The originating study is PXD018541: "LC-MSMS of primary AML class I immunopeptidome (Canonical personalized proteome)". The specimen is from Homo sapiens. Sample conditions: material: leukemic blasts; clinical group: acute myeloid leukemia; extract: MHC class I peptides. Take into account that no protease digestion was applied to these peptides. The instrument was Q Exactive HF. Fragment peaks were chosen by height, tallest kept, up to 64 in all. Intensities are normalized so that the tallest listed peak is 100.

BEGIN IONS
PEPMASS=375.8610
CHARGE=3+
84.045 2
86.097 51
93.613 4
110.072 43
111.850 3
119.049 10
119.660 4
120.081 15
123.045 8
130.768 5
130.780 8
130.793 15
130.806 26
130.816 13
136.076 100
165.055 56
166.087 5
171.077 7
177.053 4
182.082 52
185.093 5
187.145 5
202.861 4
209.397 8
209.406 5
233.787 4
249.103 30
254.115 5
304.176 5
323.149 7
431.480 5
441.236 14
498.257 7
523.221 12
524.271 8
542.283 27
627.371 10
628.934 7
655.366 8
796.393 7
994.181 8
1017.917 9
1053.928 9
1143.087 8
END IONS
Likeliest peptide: RFHTITTSY - 99%
PTMs: none
Chemical formula: C51H76N14O15
Theoretical neutral mass: 1124.5615 Da
Precursor error: -0.3 ppm
Explained intensity: 51%
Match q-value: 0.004
Source protein: Ras-related protein Rab-10 (RAB10, P61026)
Position in protein: 70-78
Protein's organism: Homo sapiens
Precursor neutral mass: 1124.561 Da
Order taken from the database: R1-F2, T6-S8
What each peak is: 86.097 -> imm L/I, 110.072 -> imm H, 120.081 -> imm F, 136.076 -> imm Y, 182.082 -> y1, 304.176 -> b2, 441.236 -> b3, 524.271 -> b4-H2O, 542.283 -> b4, 627.371 -> a5, 655.366 -> b5